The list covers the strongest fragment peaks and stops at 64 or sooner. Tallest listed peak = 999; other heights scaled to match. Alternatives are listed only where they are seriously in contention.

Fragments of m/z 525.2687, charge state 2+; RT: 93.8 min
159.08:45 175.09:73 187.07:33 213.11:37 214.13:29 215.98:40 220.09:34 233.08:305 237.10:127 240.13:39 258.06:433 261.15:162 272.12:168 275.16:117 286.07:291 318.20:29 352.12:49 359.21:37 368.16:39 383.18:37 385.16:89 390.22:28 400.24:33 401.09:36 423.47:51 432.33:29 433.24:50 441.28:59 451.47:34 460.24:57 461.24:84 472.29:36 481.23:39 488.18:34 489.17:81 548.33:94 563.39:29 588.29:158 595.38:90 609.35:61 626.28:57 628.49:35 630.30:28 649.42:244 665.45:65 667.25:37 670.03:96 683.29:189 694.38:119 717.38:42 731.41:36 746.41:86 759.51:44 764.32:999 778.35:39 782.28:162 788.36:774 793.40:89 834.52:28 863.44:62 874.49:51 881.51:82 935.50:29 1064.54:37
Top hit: ADVDTYLPR (almost certain, 99%)
PTMs: none | Elemental formula: C46H72N12O16 | Error: +3.7 ppm | Observed mass: 1048.523 Da | Order not fixed by the main ion series: A1-D2
What each peak is:
159.08 45 a2
175.09 73 y1
187.07 33 b2
213.11 37 unassigned
214.13 29 unassigned
215.98 40 unassigned
220.09 34 unassigned
233.08 305 unassigned
237.10 127 unassigned
240.13 39 unassigned
258.06 433 a3
261.15 162 unassigned
272.12 168 y2
275.16 117 y4^2
286.07 291 b3
318.20 29 unassigned
352.12 49 unassigned
359.21 37 unassigned
368.16 39 y3-NH3
383.18 37 unassigned
385.16 89 y3
390.22 28 unassigned
400.24 33 unassigned
401.09 36 b4
423.47 51 unassigned
432.33 29 y7^2
433.24 50 unassigned
441.28 59 unassigned
451.47 34 unassigned
460.24 57 unassigned
461.24 84 unassigned
472.29 36 unassigned
481.23 39 unassigned
488.18 34 unassigned
489.17 81 unassigned
548.33 94 y4
563.39 29 unassigned
588.29 158 unassigned
595.38 90 unassigned
609.35 61 unassigned
626.28 57 unassigned
628.49 35 unassigned
630.30 28 unassigned
649.42 244 y5
665.45 65 unassigned
667.25 37 unassigned
670.03 96 unassigned
683.29 189 unassigned
694.38 119 unassigned
717.38 42 unassigned
731.41 36 unassigned
746.41 86 y6-H2O
759.51 44 unassigned
764.32 999 y6
778.35 39 b7
782.28 162 unassigned
788.36 774 unassigned
793.40 89 unassigned
834.52 28 unassigned
863.44 62 y7
874.49 51 unassigned
881.51 82 unassigned
935.50 29 unassigned
1064.54 37 unassigned

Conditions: Sample source (organism): Leishmania donovani. Deep proteome profiling of Leishmania donovani HU3 promastigotes used for proteogenomic re-annotation of the genome, including new protein-coding genes, N-terminal extensions and post-translational modifications. A single cultured sample was digested by different procedures (S-Trap or in-gel, trypsin or chymotrypsin) and analysed by LC-MS/MS; there are no experimental groups. The sample: strain: HU3; material: promastigote cells; time: mid-logarithmic growth phase; medium: RPMI with 10% fetal bovine serum and hemin. Digestion of the proteins employed trypsin. For these measurements the instrument was LTQ Orbitrap Velos. Fragment masses are of low resolution, good to about 0.5 m/z.